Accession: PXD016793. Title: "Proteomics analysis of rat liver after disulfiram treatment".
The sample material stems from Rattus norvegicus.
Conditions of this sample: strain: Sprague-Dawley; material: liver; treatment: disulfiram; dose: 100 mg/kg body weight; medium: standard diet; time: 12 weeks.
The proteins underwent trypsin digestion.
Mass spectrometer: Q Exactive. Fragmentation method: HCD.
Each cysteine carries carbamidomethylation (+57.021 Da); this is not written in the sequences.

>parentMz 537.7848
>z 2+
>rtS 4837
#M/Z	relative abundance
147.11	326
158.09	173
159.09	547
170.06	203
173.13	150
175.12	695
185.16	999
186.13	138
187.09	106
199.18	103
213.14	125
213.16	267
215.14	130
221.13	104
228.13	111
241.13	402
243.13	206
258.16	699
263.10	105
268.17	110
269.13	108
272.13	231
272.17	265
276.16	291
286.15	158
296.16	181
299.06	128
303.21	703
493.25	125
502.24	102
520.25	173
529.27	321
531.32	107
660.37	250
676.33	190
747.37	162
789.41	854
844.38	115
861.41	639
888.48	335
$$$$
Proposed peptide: WVEELDKR
ID confidence: 0.50
Lower-ranked matches: WVEEIDKR (prob. 0.50)
Leucine and isoleucine cannot be told apart here.
Fragment annotation (best match):
y1-NH3	158.09
imm(W)	159.09
y1	175.12
internal EL-CO	215.14
internal EL	243.13
a2	258.16
b2	286.15
y2	303.21
prec-NH3 2+	529.27
y4	531.32
y5	660.37
y6	789.41
y7	888.48